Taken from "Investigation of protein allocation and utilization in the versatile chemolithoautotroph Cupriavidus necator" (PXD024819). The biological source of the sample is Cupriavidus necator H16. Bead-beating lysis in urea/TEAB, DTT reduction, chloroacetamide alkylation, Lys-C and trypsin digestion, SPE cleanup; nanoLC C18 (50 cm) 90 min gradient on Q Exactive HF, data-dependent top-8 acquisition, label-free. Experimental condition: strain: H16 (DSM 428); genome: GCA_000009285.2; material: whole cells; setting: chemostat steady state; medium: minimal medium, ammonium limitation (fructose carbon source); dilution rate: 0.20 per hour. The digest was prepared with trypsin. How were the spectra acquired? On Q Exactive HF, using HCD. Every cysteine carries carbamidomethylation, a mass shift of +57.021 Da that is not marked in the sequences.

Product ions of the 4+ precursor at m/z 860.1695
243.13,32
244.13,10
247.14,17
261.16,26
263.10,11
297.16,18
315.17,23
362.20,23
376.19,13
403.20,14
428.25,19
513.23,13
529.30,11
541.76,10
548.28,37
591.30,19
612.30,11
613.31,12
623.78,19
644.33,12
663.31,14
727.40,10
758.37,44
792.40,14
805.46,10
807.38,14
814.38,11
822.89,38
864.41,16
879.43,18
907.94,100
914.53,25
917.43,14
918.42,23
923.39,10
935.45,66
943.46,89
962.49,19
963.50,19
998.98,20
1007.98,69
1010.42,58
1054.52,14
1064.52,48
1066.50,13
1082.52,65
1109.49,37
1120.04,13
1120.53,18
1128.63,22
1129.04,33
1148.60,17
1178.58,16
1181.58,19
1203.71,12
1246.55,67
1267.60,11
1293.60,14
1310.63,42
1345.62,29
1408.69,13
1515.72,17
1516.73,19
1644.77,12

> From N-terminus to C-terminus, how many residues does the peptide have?
It has 31 residues.

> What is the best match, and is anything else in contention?
VTNLTDYGAFVEIEAGIEGLVHVSEMDWTNK - very high, 99%

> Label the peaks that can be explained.
internal EI (243.13) | y2-NH3 (244.13) | internal FV (247.14) | y2 (261.16) | b3-H2O (297.16) | b3 (315.17) | y3 (362.20) | internal FVE (376.19) | b4 (428.25) | b5 (529.30) | y4 (548.28) | y10²⁺ (623.78) | b6 (644.33) | y5 (663.31) | y13²⁺ (758.37) | b7 (807.38) | y14²⁺ (822.89) | b8 (864.41) | y15²⁺ (879.43) | y16²⁺ (907.94) | b9-H2O (917.43) | b9-NH3 (918.42) | y7 (923.39) | b9 (935.45) | y17²⁺ (943.46) | y18-H2O²⁺ (998.98) | y18²⁺ (1007.98) | y8 (1010.42) | a10 (1054.52) | y19²⁺ (1064.52) | b10 (1082.52) | y9 (1109.49) | y20-H2O²⁺ (1120.04) | y20-NH3²⁺ (1120.53) | y20²⁺ (1129.04) | y21²⁺ (1178.58) | b11 (1181.58) | y10 (1246.55) | b12-NH3 (1293.60) | b12 (1310.63) | y11 (1345.62) | y13 (1515.72) | y13+i (1516.73) | y14 (1644.77)

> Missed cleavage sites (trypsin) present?
None present.

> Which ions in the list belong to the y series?
y2, y3, y4, y5, y7, y8, y9, y10, y11, y13, y14, y15, y16, y17, y18, y19, y20 and y21.

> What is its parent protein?
30S ribosomal protein S1 (rpsA, Q0KDH6), residues 289 to 319.